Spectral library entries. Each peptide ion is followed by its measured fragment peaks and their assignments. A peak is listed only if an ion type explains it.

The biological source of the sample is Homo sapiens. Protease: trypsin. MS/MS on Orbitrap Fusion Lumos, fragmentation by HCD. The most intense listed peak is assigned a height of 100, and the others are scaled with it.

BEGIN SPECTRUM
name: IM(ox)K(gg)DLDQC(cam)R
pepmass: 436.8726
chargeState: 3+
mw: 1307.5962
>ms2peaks
(175.120 35) y1
(335.148 40) y2
(463.208 100) y3
(578.233 50) y4
END SPECTRUM
Posterior probability: 99%